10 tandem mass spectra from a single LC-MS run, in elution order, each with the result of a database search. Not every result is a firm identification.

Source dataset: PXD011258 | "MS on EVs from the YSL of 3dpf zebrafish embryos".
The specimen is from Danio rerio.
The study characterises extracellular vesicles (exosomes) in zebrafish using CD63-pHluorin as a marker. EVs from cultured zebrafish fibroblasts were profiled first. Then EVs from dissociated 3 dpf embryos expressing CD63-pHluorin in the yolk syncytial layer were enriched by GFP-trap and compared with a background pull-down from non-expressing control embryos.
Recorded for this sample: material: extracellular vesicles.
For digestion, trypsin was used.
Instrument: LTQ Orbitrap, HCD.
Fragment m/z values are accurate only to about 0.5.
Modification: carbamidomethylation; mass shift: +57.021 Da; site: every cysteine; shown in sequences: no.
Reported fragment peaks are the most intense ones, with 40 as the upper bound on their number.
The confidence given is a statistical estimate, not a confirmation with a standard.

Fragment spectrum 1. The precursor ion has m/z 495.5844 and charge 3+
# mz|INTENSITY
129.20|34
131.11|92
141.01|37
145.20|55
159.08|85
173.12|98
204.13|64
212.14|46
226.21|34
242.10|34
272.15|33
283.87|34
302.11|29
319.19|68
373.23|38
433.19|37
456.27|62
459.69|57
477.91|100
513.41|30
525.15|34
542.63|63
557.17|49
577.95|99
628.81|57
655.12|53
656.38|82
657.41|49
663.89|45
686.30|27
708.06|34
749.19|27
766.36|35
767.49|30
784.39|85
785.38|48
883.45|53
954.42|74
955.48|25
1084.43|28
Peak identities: y9²⁺ = 477.91, y11²⁺ = 577.95, a2 = 131.11, y7 = 784.39, b2 = 159.08, y6 = 656.38, y9 = 954.42, y3 = 319.19, y2 = 204.13, y10²⁺ = 542.63, y4 = 456.27, y12²⁺ = 628.81, y8 = 883.45, y5 = 557.17, y7 iso1 = 785.38, b3-H2O = 212.14, y13²⁺ = 663.89, y3-NH3 or b7²⁺ = 302.11, y9 iso1 = 955.48
Likeliest peptide: ASATAEAVQVTHN[Deamidated]GK
Assignment confidence: 99%
Modifications: deamidation on N13
Precursor mass error: +3.2 ppm
Matched intensity: 59%
Protein's organism: Danio rerio
Order taken from the database: A1-S2, G14-K15

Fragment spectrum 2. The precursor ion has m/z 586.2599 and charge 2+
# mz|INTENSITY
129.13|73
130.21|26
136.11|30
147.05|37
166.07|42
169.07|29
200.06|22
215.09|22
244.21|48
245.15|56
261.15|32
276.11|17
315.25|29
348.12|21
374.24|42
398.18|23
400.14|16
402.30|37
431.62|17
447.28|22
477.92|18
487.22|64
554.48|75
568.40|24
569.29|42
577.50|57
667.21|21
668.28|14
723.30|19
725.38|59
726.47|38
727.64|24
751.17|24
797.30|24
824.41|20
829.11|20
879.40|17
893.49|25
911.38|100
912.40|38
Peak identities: no assignments
Likeliest peptide: unassigned

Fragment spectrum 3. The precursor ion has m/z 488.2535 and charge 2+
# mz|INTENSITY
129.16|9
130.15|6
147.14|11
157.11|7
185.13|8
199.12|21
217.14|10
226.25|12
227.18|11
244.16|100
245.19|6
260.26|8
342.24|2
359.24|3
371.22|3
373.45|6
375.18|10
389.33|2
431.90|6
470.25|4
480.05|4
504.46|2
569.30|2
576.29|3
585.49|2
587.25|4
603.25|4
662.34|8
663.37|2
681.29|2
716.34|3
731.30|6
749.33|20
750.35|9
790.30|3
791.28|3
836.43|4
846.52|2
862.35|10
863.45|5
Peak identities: a2 = 199.12, y7 = 749.33, y1 = 147.14, b2 = 227.18, y7²⁺ = 375.18, y7 iso1 = 750.35, y1-H2O = 129.16, y2 = 260.26, y6 = 662.34, y7-H2O = 731.30, y8 = 836.43, b6 = 587.25, b7 = 716.34, y3 = 389.33, y6 iso1 = 663.37, b6-H2O = 569.30
Likeliest peptide: [Delta:H(2)C(2)]-LSSGTDELK
Assignment confidence: 75%

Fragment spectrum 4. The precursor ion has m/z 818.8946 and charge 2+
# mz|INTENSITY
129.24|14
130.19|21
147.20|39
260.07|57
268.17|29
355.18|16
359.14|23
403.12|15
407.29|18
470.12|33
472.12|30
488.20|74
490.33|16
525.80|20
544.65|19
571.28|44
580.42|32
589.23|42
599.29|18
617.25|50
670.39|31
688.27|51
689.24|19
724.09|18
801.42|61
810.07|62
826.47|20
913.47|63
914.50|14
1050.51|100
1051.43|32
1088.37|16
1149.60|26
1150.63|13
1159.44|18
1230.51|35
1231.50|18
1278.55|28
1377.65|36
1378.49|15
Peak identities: y9 = 1050.51, b4 = 488.20, y8 = 913.47, p-H2O²⁺ = 810.07, b2 = 260.07, y1 = 147.20, y12 = 1377.65, b11 = 1230.51, b4-H2O = 470.12, y9 iso1 = 1051.43, b10²⁺ = 580.42, y11 = 1278.55, y10 = 1149.60, b3 = 359.14, y7 = 826.47, y9²⁺ = 525.80, b9²⁺ = 544.65, y3 = 407.29, b11 iso1 = 1231.50, b10 = 1159.44, b9 = 1088.37, y12 iso1 = 1378.49, y8 iso1 = 914.50, y1-H2O = 129.24, y10 iso1 = 1150.63
Likeliest peptide: [Acetyl]-GCVEVHSYNAAFIK
Assignment confidence: 75%

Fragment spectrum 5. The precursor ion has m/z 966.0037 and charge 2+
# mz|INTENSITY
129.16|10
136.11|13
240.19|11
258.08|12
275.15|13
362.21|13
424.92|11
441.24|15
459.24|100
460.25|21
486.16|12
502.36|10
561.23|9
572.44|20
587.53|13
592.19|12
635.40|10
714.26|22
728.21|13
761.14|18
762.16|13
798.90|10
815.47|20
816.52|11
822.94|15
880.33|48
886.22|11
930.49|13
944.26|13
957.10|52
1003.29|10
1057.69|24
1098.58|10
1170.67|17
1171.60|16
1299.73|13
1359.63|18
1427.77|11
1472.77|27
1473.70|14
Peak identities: y4 = 459.24, p-H2O²⁺ = 957.10, y16²⁺ = 880.33, b14 = 1472.77, y10 = 1057.69, y13²⁺ or y7 = 714.26, y4 iso1 = 460.25, y5 = 572.44, y8 = 815.47, b13 = 1359.63, y11 = 1170.67, y11 iso1 = 1171.60, y15²⁺ = 822.94, y4-H2O = 441.24, b14 iso1 = 1473.70, y12 = 1299.73, y17²⁺ = 930.49, y2 = 275.15, y3 = 362.21, b5-H2O = 486.16, y2-NH3 = 258.08, y8 iso1 = 816.52, y13 = 1427.77, y1-H2O = 129.16, b9²⁺ = 502.36, b10-H2O = 1098.58
Likeliest peptide: ATN[Deamidated]SEKEIELTAALPSQK
Assignment confidence: 85%
Modifications: deamidation on N3
Precursor mass error: +1.7 ppm
Matched intensity: 77%
Order taken from the database: S4-E5, T11-A13, Q17-K18

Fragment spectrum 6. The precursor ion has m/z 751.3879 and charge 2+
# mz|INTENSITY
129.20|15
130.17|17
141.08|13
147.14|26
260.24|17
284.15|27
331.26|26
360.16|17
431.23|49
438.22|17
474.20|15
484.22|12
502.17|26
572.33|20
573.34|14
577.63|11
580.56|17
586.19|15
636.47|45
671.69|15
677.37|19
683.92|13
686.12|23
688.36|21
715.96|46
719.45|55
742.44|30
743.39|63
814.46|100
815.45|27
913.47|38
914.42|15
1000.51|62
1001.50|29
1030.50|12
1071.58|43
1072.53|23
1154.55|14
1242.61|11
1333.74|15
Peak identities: y9 = 814.46, y8 = 743.39, y11 = 1000.51, b4 = 431.23, y15²⁺ = 715.96, y12 = 1071.58, y10 = 913.47, p-H2O²⁺ = 742.44, y11 iso1 = 1001.50, y9 iso1 = 815.45, b3 = 284.15, y1 = 147.14, y3 = 331.26, b5 = 502.17, b7 = 688.36, y2 = 260.24, y1-NH3 = 130.17, y14 = 1333.74, y10 iso1 = 914.42, y1-H2O = 129.20, a5 = 474.20, b13-NH3 = 1154.55, a2 = 141.08, b5-H2O = 484.22, b14 = 1242.61
Likeliest peptide: APDM[Oxidation]ASVAGAANVAIK
Assignment confidence: 99%
Modifications: oxidation on M4
Precursor mass error: +0.4 ppm
Matched intensity: 70%
Order taken from the database: G9-V13

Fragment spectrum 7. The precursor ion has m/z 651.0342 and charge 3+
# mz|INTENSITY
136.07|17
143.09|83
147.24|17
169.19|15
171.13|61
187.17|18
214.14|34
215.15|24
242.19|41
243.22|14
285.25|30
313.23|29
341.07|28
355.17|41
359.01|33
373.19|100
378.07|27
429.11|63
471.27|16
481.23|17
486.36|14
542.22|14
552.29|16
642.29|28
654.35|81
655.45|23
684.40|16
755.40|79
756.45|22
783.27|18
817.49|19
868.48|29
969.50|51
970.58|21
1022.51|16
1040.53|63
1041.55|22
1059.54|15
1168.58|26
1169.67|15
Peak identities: y3 = 373.19, a2 = 143.09, y6 = 654.35, y7 = 755.40, y10 = 1040.53, b2 = 171.13, y9 = 969.50, y3-H2O = 355.17, b3 = 242.19, a3 = 214.14, b4 = 313.23, y8 = 868.48, y11 = 1168.58, y6 iso1 = 655.45, y10 iso1 = 1041.55, y7 iso1 = 756.45, y9 iso1 = 970.58, y3²⁺ = 187.17, b9 = 783.27, y1 = 147.24, b6 = 471.27, b8 = 684.40, b7-H2O = 552.29, y11 iso1 = 1169.67, y4 = 486.36, b12²⁺ = 542.22
Likeliest peptide: AVAAASVNVQATITPALPEK
Assignment confidence: 99%
Modifications: none
Precursor mass error: +1.1 ppm
Matched intensity: 73%
Order taken from the database: A1-V2, A5-S6, V7-N8, P15-A16, P18-E19

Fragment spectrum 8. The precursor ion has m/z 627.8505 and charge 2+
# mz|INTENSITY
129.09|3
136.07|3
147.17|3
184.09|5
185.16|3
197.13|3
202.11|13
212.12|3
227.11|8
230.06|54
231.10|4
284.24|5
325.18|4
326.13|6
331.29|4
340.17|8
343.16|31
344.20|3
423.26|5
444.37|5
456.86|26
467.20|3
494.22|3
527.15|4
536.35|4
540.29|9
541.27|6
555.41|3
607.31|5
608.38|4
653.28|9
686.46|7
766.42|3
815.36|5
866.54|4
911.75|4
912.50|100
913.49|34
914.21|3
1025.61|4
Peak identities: y8 = 912.50, b2 = 230.06, y8 iso1 = 913.49, b3 = 343.16, y8²⁺ = 456.86, a2 = 202.11, y6 = 686.46, b3-NH3 = 326.13, b4-NH3 = 423.26, y4 = 444.37, b3-H2O = 325.18, y3 = 331.29, y9 = 1025.61, y5-H2O = 555.41, y1 = 147.17, b2-H2O = 212.12, y1-H2O = 129.09
Likeliest peptide: NDIPEIT[Formyl]LALK
Assignment confidence: 90%
Modifications: formylation on T7
Precursor mass error: -0.2 ppm
Matched intensity: 74%
Order taken from the database: N1-D2, P4-E5, I6-T7, A9-L10

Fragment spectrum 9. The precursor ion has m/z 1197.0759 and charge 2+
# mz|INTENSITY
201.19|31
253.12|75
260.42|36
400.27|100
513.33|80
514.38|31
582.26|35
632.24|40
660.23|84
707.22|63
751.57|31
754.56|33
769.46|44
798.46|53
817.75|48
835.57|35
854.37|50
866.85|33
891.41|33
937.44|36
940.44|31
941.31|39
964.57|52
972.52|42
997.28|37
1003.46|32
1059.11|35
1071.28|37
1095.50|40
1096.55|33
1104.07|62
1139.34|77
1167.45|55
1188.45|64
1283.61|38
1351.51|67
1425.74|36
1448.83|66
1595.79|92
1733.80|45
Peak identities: b3 = 400.27, y14 = 1595.79, b5 = 660.23, b4 = 513.33, y19²⁺ = 1139.34, b2 = 253.12, y6 = 707.22, y14²⁺ = 798.46, b7 = 854.37, y9 = 1095.50, y17²⁺ = 997.28, y12 = 1425.74, y2 = 260.42, y7 = 835.57, y9 iso1 = 1096.55, y15²⁺ = 866.85, y16²⁺ = 940.44, b4 iso1 = 514.38
Likeliest peptide: DHFLFHGINTDLFQCGTELK isolated at M+1
Assignment confidence: 99%
Modifications: only the fixed ones
Matched intensity: 50%
Protein's organism: Danio rerio
Order taken from the database: N9-D11, L12-F13, C15-E18, L19-K20

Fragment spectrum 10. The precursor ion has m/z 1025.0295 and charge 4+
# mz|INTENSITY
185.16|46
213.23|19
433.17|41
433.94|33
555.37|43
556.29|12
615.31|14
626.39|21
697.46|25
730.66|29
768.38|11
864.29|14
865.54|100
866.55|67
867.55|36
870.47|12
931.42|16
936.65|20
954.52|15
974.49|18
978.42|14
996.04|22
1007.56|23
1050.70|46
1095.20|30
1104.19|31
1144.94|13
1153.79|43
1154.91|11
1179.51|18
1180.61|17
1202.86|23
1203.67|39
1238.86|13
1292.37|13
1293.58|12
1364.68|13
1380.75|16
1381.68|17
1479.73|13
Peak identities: y9 = 865.54, y9 iso1 = 866.55, y11 = 1050.70, a2 = 185.16, y5 = 555.37, y9²⁺ = 433.17, y7 = 697.46, y6 = 626.39, y10 = 936.65, b2 = 213.23, y12 = 1179.51, y12 iso1 = 1180.61, y14 = 1380.75, y15 = 1479.73, y5 iso1 = 556.29, y8 = 768.38
Likeliest peptide: VLPGSYDITASHSSWTLEQSSTAVVVSNENAPAAAPLVVK isolated at M+1
Assignment confidence: 90%
Modifications: none
Matched intensity: 50%
Protein's organism: Danio rerio
Order taken from the database: V1-L2, P3-V25, S27-N28, P36-K40